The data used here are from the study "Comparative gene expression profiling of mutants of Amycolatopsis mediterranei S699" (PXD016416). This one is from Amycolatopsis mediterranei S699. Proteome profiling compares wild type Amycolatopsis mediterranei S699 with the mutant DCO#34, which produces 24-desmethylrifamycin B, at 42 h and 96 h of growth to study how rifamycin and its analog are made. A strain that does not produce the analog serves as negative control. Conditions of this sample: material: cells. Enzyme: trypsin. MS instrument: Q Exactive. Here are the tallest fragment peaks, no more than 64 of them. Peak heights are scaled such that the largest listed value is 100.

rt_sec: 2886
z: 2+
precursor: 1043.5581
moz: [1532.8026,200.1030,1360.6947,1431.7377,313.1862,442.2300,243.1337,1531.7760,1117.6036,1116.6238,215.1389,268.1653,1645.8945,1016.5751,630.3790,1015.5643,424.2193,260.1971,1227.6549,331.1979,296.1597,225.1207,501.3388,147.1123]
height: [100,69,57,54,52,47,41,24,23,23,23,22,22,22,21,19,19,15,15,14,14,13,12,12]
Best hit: ELAQITADQTGQTVEQIIK
Estimated probability: 0.99
Modified residues: none; Chemical formula: C89H152N24O33; Mass error: +3.0 ppm; Bond coverage: 9 of 18; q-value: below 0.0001; Protein match: ATP-dependent Clp protease proteolytic subunit (clpP, A0A9R0UC01); Residues: 150-168; Species: Amycolatopsis mediterranei; Precursor neutral mass: 2085.102 Da
Annotation:
y1 147.11
int(AQ) 200.10
a2 215.14
b2-H2O 225.12
b2 243.13
y2 260.20
b3-H2O 296.16
int(LAQ) 313.19
b4-H2O 424.22
b4 442.23
y4 501.34
y5 630.38
y9 1015.56
y9 iso1 1016.58
y10 1116.62
y11-NH3 1227.65
y14 1531.78